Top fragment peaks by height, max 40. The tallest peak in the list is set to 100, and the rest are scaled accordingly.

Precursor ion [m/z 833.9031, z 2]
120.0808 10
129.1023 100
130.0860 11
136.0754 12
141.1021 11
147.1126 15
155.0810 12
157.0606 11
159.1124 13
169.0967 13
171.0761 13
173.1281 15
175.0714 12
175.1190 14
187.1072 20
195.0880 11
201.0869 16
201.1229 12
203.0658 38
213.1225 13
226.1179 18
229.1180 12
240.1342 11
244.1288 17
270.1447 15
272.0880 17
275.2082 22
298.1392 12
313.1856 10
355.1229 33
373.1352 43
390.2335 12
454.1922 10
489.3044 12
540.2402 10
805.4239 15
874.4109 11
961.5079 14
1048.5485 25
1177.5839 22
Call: SDSTVESGVNAMVDKK - 99%
Modified residues: none; Formula: C67H115N19O28S; Calculated monoisotopic mass: 1665.7880 Da; Intensity explained: 55%; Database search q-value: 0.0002; Observed mass: 1665.792 Da; Residues the ladder does not order: S1-D2, S3-V5, G8-V9, N10-M12
Annotation: 147.1126 (y1), 275.2082 (y2), 390.2335 (y3), 489.3044 (y4), 805.4239 (y7), 961.5079 (y9), 1048.5485 (y10), 1177.5839 (y11), 203.0658 (b2), 129.1023 (y1-H2O), 130.0860 (y1-NH3), 272.0880 (b3-H2O), 373.1352 (b4-H2O), 175.0714 (a2), 226.1179 (int. SGV-H2O), 244.1288 (int. SGV)

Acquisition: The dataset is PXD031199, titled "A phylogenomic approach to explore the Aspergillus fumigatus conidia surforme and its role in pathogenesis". The sample: material: conidial surface peptides (trypsin shaving); medium: potato dextrose agar. The sample was digested using trypsin. Acquisition was done on Q Exactive HF.